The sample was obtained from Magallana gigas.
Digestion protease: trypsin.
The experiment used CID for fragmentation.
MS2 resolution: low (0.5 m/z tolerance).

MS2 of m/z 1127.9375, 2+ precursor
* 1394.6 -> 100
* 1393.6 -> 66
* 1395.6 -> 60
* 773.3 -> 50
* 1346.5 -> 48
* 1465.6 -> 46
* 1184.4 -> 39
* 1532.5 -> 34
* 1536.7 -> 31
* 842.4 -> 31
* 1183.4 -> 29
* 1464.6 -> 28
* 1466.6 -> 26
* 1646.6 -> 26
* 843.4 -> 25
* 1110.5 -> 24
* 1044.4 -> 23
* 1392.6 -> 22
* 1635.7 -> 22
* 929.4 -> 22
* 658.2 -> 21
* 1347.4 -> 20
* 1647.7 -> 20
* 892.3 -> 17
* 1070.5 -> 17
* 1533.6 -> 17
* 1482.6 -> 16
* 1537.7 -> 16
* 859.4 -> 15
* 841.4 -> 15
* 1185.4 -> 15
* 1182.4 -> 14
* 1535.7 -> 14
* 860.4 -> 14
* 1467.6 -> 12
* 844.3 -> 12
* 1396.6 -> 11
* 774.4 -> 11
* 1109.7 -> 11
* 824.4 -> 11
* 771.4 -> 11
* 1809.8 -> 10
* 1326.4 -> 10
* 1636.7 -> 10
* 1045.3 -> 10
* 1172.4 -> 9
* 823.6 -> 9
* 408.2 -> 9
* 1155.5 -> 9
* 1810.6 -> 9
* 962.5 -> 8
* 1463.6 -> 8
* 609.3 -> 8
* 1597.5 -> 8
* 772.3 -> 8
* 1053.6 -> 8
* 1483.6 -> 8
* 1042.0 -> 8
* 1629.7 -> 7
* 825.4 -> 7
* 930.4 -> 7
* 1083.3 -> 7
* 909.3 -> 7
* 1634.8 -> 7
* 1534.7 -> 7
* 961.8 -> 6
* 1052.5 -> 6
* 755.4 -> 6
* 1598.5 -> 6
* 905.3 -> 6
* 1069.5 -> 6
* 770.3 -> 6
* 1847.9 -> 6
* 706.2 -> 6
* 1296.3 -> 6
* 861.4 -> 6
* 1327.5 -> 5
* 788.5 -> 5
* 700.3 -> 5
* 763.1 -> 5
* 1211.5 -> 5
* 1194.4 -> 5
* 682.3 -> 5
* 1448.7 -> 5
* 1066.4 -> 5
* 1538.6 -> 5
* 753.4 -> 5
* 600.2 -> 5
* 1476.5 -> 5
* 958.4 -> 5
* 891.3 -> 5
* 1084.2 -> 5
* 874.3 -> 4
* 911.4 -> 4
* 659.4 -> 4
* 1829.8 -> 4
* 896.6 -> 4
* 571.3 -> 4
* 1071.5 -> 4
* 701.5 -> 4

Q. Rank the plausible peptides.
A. DGC(+57.02)LYNGEC(+71.04)QDGVDSYTC(+57.02)K
Estimated probability: 90%

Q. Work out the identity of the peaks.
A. y3 = 408.2 | y4 = 571.3 | b5 = 609.3 | y5 = 658.2 | y5 M+1 = 659.4 | b6-NH3 = 706.2 | b7-NH3 = 763.1 | y6 = 773.3 | y6 M+1 = 774.4 | b8-H2O = 891.3 | b8-NH3 = 892.3 | y15^2 = 905.3 | b8 = 909.3 | y8 = 929.4 | y8 M+1 = 930.4 | y16^2 = 961.8 | y17^2 = 1042.0 | y9 = 1044.4 | y9 M+1 = 1045.3 | b9-NH3 = 1066.4 | y18^2 = 1070.5 | b9 = 1083.3 | b9 M+1 = 1084.2 | y10-NH3 = 1155.5 | y10 = 1172.4 | a10 = 1183.4 | b10-NH3 = 1194.4 | b10 = 1211.5 | b11 = 1326.4 | b11 M+1 = 1327.5 | y11 = 1346.5 | y11 M+1 = 1347.4 | b13-H2O = 1464.6 | b13 = 1482.6 | b13 M+1 = 1483.6 | y13 = 1532.5 | y13 M+1 = 1533.6 | b14 = 1597.5 | b14 M+1 = 1598.5 | y14 = 1646.6 | y14 M+1 = 1647.7 | y15 = 1809.8 | y15 M+1 = 1810.6 | b16-H2O = 1829.8

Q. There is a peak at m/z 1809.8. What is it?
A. You are looking at y15 at m/z 1809.8, which corresponds to the last 15 residues (YNGECQDGVDSYTCK), charge 1+.

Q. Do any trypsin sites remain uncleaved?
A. None present.

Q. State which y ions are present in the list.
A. y3, y4, y5, y6, y8, y9, y10, y11, y13, y14, y15, y16, y17 and y18.

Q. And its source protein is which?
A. Fibropellin-1 (CGI_10024098, K1QFQ8), residues 174 to 192; it is shared, with other genes numbering 1.